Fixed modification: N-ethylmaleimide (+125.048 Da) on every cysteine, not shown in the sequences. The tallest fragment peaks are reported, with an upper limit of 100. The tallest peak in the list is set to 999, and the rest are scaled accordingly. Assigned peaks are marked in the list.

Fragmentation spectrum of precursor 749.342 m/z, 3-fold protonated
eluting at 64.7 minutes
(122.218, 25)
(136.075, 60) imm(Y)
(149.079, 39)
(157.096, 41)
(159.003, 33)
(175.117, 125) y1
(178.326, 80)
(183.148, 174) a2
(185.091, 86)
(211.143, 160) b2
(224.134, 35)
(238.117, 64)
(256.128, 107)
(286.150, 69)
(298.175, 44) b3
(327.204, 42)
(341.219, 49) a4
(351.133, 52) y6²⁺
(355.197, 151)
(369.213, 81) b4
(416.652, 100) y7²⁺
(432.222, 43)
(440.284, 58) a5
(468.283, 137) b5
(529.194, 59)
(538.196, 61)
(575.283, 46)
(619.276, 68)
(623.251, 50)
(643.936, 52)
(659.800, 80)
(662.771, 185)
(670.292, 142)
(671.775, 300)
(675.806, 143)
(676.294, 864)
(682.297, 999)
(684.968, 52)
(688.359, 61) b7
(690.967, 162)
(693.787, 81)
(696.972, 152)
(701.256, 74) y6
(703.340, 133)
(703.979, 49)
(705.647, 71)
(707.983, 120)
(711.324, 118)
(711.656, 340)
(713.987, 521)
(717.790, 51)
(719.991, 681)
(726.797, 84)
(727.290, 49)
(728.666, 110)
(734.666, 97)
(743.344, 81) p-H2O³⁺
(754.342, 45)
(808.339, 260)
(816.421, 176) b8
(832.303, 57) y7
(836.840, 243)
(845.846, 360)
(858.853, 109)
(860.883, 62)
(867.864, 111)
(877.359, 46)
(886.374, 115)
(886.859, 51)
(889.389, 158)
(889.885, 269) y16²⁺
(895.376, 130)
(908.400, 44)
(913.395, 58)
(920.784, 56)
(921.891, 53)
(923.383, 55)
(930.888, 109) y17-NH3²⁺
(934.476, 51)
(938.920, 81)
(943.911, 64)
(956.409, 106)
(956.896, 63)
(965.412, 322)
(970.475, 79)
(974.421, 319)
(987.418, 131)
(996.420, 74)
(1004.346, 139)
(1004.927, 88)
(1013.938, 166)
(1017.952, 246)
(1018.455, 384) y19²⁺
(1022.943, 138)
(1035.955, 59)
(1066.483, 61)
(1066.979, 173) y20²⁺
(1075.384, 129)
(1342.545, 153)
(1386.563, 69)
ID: IPSAVGYQPTLATDMGGMQER with an aluminium ion in place of three protons (+23.958 Da); the site is not settled (confidence 90%)
Observed mass: 2245.004 Da

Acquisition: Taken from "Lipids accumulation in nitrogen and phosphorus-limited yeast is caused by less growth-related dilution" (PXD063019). Species in the dataset: Yarrowia lipolytica and Rhodotorula toruloides. The sample: strain: IFO0880; material: cells; method: label-free data-dependent acquisition, Orbitrap Fusion Lumos. Enzyme used for proteolysis: trypsin. The experiment used HCD for fragmentation.